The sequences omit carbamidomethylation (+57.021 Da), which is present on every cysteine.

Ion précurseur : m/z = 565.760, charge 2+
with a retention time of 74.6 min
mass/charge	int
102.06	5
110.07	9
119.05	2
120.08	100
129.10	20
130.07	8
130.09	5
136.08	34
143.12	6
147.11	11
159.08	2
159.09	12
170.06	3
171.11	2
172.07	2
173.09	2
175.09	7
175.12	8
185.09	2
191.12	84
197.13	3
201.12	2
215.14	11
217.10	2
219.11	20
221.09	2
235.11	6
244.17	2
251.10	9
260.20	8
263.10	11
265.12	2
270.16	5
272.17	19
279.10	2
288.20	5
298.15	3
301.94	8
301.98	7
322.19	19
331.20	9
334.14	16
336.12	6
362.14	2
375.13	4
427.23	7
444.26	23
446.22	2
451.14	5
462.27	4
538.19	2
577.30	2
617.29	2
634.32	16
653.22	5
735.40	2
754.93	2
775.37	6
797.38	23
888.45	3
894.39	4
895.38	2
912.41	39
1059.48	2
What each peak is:
| m/z | ion |
|---|---|
| 147.11 | y1 |
| 260.20 | y2 |
| 462.27 | y3 |
| 577.30 | y4 |
| 634.32 | y5 |
| 797.38 | y6 |
| 912.41 | y7 |
| 1059.48 | y8 |
| 219.11 | b2 |
| 334.14 | b3 |
| 129.10 | y1-H2O |
| 130.09 | y1-NH3 |
| 444.26 | y3-H2O |
| 617.29 | y5-NH3 |
| 894.39 | y7-H2O |
| 895.38 | y7-NH3 |
| 191.12 | a2 |
| 221.09 | internal YG |
| 235.11 | internal FD-CO |
| 251.10 | internal DY-CO |
| 263.10 | internal FD |
| 279.10 | internal DY |
| 336.12 | internal DYG |
| 451.14 | internal DYGD |
| 538.19 | internal YGDW[+15.9949] |
| 120.08 | immonium F |
| 136.08 | immonium Y |
| 159.09 | immonium W |
Possible peptides:
1) AFDYGDW[+15.9949]IK, fairly confident, 90%
PTMs: oxidation on W7
Chemical formula: C54H71N11O16
Share of listed intensity explained: 72%
Backbone bonds with an ion: 8 of 8
Source protein: Phytyl ester synthase 1, chloroplastic (PES1, Q9ZVN2)
Protein positions: 492-500
Species: Arabidopsis thaliana
Residues whose order the peaks leave open: none

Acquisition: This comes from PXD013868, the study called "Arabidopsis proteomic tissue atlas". Organism of origin: Arabidopsis thaliana. Sample conditions: strain: Columbia-0; genotype: wild type. Cleaved with trypsin. Fragmentation: HCD; instrument: Q Exactive HF.